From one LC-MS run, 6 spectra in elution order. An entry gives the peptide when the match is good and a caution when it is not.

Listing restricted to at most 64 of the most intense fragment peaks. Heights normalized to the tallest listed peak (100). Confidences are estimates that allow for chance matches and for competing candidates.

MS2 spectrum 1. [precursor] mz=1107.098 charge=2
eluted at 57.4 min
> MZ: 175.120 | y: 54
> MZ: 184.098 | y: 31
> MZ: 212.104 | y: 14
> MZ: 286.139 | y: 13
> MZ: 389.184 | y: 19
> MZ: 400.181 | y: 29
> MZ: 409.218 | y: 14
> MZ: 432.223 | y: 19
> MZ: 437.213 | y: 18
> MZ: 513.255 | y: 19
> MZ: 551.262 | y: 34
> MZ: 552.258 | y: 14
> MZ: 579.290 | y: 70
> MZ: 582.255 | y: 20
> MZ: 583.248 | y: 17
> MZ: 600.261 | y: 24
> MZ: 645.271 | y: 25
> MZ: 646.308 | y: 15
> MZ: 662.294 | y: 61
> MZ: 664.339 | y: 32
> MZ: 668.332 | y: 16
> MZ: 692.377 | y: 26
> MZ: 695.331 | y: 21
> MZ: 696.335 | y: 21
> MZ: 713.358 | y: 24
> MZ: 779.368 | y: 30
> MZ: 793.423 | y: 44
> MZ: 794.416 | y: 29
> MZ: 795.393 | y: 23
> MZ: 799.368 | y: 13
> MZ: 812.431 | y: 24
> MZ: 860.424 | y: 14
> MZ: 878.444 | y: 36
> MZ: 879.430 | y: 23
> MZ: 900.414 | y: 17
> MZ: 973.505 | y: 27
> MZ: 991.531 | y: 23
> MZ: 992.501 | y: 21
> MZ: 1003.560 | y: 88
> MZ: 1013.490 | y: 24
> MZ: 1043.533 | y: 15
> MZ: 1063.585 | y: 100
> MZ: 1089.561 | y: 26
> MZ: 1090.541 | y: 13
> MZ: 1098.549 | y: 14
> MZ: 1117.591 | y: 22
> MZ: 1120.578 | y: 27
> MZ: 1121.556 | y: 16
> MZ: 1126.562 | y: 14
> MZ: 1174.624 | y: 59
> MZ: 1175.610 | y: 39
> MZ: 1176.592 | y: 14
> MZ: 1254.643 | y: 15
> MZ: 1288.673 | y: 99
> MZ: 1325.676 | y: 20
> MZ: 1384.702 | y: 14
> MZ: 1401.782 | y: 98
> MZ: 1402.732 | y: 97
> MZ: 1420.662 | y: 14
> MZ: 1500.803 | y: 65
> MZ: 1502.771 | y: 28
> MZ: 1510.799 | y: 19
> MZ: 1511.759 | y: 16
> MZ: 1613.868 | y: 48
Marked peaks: y_1 175.120, y_3 432.223, y_4 579.290, y_5 692.377, y_6 793.423, y_8 1003.560, y_9 1117.591, y_10 1174.624, y_11 1288.673, y_13 1500.803, b_5 600.261, b_6 713.358, y_12-NH3 1384.702, b_5-H2O 582.255, b_6-H2O 695.331, b_7-H2O 794.416, b_7-NH3 795.393, b_13-H2O 1402.732, int. NP 212.104, int. GK[+100.0160] 286.139, int. NGK[+100.0160] 400.181
Possible identities:
1) AENGK[+100.0160]LVINGNPITIFQER | 90%
Intensity explained: 43%
Protein match: Glyceraldehyde-3-phosphate dehydrogenase (GAPDH, P04406)
Residues: 62-80
Neutral mass: 2212.181 Da
Residues the ladder does not order: A1-K5, V7-I8, P12-I13, Q17-E18

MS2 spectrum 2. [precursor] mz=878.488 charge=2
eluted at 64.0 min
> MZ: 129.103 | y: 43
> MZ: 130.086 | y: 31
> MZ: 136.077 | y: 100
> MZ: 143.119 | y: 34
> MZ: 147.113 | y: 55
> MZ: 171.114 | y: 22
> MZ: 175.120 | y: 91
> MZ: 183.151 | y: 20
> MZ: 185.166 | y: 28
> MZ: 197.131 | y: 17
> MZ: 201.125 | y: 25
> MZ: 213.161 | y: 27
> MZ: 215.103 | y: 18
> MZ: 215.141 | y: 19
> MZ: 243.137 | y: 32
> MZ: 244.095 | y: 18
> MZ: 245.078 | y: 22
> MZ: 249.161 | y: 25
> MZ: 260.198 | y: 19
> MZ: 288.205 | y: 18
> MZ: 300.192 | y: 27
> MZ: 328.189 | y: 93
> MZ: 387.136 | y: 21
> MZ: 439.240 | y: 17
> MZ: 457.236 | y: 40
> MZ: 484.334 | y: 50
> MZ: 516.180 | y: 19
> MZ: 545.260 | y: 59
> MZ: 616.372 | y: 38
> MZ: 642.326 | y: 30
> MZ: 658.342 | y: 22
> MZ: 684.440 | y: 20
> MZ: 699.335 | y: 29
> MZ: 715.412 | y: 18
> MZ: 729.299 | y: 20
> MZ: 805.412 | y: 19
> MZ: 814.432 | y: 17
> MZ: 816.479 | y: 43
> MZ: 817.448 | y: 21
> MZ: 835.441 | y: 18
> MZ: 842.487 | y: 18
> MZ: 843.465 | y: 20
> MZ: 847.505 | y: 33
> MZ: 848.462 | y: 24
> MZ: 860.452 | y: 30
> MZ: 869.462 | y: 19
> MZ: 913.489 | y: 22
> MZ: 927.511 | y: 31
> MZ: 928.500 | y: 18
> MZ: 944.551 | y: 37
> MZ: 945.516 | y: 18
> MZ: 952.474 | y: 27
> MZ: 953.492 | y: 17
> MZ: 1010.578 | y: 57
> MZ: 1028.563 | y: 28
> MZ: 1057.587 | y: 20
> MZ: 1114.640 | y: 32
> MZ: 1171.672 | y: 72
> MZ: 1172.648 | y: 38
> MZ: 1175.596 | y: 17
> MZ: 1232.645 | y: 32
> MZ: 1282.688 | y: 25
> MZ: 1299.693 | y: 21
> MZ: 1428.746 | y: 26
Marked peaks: y_1 147.113, y_2 260.198, y_5 616.372, y_7 816.479, y_8 944.551, y_10 1114.640, y_11 1171.672, y_13 1428.746, b_2 215.103, b_3 328.189, b_4 457.236, b_7 699.335, y_1-H2O 129.103, y_1-NH3 130.086, y_8-NH3 927.511, y_12-NH3 1282.688, a_3 300.192, p-H2O++ 869.462
Possible identities:
1) [+27.9949]-SVIEQGGIQTVDQLIK | 90%
Intensity explained: 34%
Protein match: Programmed cell death 6-interacting protein (PDCD6IP, Q8WUM4)
Residues: 423-438
Neutral mass: 1754.961 Da
Residues the ladder does not order: S1-V2, T10-V11, D12-L14

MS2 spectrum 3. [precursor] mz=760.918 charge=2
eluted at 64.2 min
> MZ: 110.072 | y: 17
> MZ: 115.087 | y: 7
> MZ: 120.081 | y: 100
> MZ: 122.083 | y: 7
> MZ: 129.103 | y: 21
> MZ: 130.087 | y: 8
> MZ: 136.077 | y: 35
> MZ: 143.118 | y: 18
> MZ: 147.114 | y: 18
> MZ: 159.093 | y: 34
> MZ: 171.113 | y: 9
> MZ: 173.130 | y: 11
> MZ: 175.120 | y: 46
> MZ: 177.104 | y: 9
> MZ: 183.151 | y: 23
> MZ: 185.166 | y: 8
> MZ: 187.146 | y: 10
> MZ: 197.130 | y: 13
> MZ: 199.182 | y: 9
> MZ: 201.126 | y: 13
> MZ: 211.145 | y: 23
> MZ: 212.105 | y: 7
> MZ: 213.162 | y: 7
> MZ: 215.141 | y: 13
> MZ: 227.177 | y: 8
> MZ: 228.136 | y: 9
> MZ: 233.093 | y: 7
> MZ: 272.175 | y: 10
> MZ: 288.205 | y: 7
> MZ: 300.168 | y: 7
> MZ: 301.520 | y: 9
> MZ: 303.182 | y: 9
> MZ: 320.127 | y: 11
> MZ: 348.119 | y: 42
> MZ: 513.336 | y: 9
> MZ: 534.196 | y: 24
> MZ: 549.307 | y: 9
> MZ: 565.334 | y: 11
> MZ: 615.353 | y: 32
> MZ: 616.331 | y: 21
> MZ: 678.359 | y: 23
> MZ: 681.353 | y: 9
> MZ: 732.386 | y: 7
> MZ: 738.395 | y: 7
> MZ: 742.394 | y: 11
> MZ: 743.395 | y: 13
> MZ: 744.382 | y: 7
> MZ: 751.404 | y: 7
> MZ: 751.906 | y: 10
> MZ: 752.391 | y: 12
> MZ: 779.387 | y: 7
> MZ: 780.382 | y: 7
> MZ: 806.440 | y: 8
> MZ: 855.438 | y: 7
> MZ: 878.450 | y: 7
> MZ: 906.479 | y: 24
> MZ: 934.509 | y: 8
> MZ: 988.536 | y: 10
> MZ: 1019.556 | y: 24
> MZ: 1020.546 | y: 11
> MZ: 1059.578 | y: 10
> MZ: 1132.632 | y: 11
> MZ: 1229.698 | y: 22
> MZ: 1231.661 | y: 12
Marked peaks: y_1 175.120, y_2 303.182, y_4 549.307, y_5 678.359, y_6 906.479, y_7 1019.556, y_8 1132.632, y_9 1229.698, b_6 615.353, p-H2O++ 751.906, p-NH3++ 752.391, imm F 120.081
Possible identities:
1) SGFPLLK[+100.0160]EFVQR | 90%
Intensity explained: 34%
Protein match: Collagen alpha-3(VI) chain (COL6A3, P12111)
Residues: 1042-1053
Neutral mass: 1519.821 Da
Residues the ladder does not order: S1-F3, F9-V10

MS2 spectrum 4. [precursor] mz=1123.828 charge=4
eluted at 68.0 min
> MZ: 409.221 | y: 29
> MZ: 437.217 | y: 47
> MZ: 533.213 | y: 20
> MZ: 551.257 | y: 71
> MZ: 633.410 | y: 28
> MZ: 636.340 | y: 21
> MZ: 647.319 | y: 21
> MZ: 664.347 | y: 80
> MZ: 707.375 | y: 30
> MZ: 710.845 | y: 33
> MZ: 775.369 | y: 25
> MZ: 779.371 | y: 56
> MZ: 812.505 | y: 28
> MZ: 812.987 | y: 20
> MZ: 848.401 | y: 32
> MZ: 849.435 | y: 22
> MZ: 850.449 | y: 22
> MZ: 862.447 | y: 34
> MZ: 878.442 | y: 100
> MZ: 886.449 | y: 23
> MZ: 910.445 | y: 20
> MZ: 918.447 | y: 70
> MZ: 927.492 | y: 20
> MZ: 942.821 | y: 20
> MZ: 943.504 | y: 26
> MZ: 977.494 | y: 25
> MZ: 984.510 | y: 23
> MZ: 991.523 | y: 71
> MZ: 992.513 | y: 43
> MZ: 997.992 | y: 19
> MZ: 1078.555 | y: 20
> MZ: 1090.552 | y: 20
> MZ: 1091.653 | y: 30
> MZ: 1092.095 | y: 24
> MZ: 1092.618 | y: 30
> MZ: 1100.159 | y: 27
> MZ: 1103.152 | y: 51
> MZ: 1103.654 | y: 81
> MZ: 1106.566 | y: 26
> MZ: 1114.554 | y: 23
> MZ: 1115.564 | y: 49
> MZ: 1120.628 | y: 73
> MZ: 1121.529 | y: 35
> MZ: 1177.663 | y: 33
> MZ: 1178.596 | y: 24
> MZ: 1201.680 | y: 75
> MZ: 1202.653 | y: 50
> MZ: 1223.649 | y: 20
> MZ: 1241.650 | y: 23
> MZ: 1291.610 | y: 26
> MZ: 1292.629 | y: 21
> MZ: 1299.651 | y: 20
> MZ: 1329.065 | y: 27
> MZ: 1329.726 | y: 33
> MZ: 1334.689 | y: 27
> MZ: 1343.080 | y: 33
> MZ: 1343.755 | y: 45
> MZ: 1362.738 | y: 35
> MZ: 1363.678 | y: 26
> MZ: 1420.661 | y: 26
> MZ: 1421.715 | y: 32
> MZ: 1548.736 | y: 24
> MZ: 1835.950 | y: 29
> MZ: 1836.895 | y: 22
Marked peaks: y_5 633.410, y_8 977.494, y_12 1363.678, y_16++ 918.447, b_4 437.217, b_5 551.257, b_6 664.347, b_7 779.371, b_8 878.442, b_9 991.523, b_12 1291.610, b_13 1420.661, b_13++ 710.845, b_14 1548.736, b_15++ 848.401, b_24+++ 886.449, y_22-NH3++ 1241.650, b_6-NH3 647.319, a_4 409.221, a_8 850.449
Possible identities:
1) LGEHNIDVLEGNEQFINAAKIITHPNFNGN[+0.9840]TLDNDIM[+15.9949]LIK | 50%
2) LGEHNIDVLEGNEQFINAAKIITHPNFN[+0.9840]GNTLDNDIM[+15.9949]LIK | 20%
3) LGEHNIDVLEGNEQFINAAKIITHPN[+0.9840]FNGNTLDNDIM[+15.9949]LIK | 5%
4) LGEHNIDVLEGNEQFINAAKIITHPNFNGNTLDN[+0.9840]DIM[+15.9949]LIK | 5%
5) none of these | 20%
Protein match: Trypsin (P00761)
Residues: 58-97
Neutral mass: 4491.283 Da

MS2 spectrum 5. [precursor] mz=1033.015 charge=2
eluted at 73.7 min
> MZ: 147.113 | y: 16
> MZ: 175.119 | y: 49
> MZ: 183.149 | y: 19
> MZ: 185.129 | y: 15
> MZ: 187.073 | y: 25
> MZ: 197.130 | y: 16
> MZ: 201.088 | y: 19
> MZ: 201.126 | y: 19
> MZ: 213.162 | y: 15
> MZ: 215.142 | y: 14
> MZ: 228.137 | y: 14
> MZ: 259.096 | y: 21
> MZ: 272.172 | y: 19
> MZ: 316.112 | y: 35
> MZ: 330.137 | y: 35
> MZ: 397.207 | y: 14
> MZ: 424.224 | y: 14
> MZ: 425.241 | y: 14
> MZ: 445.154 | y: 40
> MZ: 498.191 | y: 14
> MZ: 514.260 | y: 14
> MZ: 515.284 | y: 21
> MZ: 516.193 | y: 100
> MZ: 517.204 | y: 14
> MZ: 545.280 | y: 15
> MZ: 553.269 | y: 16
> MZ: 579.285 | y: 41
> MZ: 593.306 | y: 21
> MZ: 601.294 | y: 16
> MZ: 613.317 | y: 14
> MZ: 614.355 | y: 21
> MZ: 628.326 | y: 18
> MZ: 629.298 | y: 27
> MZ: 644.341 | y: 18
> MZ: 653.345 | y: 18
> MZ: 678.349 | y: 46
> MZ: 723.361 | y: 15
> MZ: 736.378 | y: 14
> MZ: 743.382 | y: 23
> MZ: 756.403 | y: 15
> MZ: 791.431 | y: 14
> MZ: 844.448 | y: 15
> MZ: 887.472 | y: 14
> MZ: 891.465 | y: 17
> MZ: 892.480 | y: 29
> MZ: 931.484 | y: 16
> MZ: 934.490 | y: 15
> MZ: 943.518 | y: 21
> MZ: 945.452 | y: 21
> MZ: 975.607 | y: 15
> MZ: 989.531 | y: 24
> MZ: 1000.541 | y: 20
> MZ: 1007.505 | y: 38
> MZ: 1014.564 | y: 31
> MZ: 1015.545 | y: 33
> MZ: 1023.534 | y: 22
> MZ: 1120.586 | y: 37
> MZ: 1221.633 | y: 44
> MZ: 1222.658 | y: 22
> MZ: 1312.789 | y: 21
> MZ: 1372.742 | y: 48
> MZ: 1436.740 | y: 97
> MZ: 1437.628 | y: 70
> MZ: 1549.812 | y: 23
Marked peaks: y_1 147.113, y_4 579.285, y_5 678.349, y_6 791.431, y_7 892.480, y_8 1007.505, y_9 1120.586, y_10 1221.633, y_12 1436.740, y_13 1549.812, b_2 187.073, b_3 316.112, b_4 445.154, b_5 516.193, y_4-CH4SO 515.284, b_5-H2O 498.191
Possible identities:
1) DAEEAISQTIDTIVD[+57.0215]M[+15.9949]IK | 70%
2) none of these | 30%
Neutral mass: 2064.015 Da

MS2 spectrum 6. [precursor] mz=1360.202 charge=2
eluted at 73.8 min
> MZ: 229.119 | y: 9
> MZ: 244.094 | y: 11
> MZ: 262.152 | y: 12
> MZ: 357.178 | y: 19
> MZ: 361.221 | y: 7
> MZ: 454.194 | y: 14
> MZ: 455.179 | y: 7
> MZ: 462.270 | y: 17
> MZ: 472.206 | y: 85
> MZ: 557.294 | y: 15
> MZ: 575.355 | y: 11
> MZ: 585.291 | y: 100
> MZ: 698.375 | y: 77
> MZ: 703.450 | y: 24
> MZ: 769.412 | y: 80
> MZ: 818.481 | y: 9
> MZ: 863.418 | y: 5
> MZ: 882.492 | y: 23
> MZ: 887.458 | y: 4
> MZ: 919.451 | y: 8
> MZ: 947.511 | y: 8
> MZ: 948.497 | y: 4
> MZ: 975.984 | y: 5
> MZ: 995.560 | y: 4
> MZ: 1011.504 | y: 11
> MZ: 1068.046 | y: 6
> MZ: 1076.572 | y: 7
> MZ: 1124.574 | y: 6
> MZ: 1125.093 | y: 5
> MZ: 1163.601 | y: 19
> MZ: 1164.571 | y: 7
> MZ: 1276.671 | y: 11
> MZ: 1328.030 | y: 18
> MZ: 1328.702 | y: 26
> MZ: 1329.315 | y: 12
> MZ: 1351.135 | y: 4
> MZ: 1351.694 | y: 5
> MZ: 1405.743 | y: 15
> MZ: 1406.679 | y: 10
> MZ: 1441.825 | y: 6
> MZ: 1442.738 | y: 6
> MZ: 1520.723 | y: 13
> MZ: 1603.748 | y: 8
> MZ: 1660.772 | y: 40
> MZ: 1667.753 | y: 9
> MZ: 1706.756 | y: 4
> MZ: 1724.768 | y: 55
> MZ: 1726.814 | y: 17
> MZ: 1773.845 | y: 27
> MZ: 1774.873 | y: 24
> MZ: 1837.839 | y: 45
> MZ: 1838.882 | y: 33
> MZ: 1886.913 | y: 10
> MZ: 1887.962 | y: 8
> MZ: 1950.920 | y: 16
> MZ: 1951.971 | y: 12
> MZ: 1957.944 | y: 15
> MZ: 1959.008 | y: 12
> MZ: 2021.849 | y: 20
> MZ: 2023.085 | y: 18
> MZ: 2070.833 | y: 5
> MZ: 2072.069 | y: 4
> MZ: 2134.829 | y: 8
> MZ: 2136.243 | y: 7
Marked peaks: y_2 262.152, y_3 361.221, y_4 462.270, y_5 575.355, y_6 703.450, y_7 818.481, y_8 947.511, y_9 1076.572, y_10 1163.601, y_11 1276.671, y_12 1405.743, y_13 1520.723, y_14 1667.753, y_15 1724.768, y_16++ 919.451, y_17++ 975.984, y_18++ 1011.504, y_19++ 1068.046, y_20++ 1124.574, b_2 229.119, b_3 357.178, b_4 472.206, b_5 585.291, b_6 698.375, b_7 769.412, b_8 882.492, b_9 995.560, y_15-H2O 1706.756, b_4-H2O 454.194, b_4-NH3 455.179, a_5 557.294, p-NH3++ 1351.694, int. QD 244.094
Possible identities:
1) [+27.9949]-SLQDIIAILGM[+15.9949]DELSEEDKLTVSR | 90%
Intensity explained: 62%
Protein match: ATP synthase F(1) complex subunit beta, mitochondrial (ATP5F1B, P06576)
Residues: 433-456
Neutral mass: 2718.389 Da
Residues the ladder does not order: S1-L2, S23-R24

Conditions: Organism(s): Homo sapiens. Recorded for this sample: material: kidney biopsy, formalin-fixed paraffin-embedded; clinical group: focal segmental glomerulosclerosis (children). Digested with trypsin. Spectra were acquired by HCD fragmentation; the instrument was Q Exactive HF.